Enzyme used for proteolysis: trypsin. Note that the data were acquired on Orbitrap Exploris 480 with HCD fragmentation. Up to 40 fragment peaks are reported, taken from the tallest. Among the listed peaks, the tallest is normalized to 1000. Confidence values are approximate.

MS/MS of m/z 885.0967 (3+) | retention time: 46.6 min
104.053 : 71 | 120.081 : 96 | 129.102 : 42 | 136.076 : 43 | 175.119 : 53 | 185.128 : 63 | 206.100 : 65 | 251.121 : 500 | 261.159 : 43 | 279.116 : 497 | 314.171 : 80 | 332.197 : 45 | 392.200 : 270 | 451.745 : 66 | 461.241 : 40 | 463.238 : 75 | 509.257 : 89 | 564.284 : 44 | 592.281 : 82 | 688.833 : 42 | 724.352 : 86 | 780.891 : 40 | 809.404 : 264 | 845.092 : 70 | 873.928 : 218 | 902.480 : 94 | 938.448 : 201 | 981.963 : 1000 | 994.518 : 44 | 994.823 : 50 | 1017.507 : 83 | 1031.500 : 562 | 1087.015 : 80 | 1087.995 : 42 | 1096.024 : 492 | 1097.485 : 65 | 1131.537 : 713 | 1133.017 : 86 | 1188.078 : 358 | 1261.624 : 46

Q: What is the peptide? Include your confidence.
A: MFLAEVSEEGLALMDDQTAREAAR - 99%

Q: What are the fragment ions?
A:
y1: 175.119
y8: 902.480
y8 2+: 451.745
y9: 1017.507
y9 2+: 509.257
y12 2+: 688.833
y13 2+: 724.352
y14 2+: 780.891
y15 2+: 809.404
y16 2+: 873.928
y17 2+: 938.448
y18 2+: 981.963
y19 2+: 1031.500
y20 2+: 1096.024
y21 2+: 1131.537
y22 2+: 1188.078
y23 2+: 1261.624
b2: 279.116
b3: 392.200
b4: 463.238
b5: 592.281
y20-H2O 2+: 1087.015
a2: 251.121
a5: 564.284
internal LA: 185.128
internal FL: 261.159
internal LAE: 314.171
internal FLA: 332.197
internal FLAE: 461.241
Imm-M: 104.053
Imm-F: 120.081